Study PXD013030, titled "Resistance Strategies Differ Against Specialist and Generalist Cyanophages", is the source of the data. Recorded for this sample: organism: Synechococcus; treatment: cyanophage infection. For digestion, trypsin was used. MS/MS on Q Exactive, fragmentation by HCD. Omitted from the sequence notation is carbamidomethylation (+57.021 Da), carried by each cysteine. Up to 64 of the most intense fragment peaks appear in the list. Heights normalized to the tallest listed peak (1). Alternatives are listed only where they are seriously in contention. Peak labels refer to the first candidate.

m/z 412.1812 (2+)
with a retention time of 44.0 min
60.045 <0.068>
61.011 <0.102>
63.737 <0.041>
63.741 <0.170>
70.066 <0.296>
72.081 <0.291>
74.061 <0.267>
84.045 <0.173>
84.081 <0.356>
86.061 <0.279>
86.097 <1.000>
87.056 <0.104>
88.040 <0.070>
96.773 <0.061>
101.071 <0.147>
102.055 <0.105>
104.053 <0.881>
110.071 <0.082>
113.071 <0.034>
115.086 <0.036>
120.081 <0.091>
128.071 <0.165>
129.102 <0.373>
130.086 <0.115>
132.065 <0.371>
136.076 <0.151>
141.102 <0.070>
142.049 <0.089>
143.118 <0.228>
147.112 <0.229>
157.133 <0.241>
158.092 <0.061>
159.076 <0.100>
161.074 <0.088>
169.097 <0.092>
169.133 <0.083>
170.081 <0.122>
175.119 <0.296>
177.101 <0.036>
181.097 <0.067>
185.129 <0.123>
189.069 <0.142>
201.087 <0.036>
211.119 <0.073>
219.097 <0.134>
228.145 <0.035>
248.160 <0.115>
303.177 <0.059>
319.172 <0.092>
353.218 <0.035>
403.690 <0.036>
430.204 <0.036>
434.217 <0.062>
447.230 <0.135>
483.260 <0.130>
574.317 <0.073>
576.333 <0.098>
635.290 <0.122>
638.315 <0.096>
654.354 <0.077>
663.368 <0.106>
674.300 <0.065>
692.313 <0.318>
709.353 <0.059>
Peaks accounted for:
| m/z | ion |
|---|---|
| 60.045 | imm(S) |
| 84.045 | imm(Q-NH3) |
| 87.056 | imm(N) |
| 101.071 | imm(Q) |
| 104.053 | imm(M) |
| 158.092 | y1-NH3 |
| 161.074 | a2 |
| 175.119 | y1 |
| 189.069 | b2 |
| 303.177 | y2 |
| 434.217 | y3 |
| 635.290 | y5 |
| 674.300 | y6-H2O |
| 692.313 | y6 |
Suggested sequence: MGSNMQR, probability 70%
Precursor neutral mass: 822.348 Da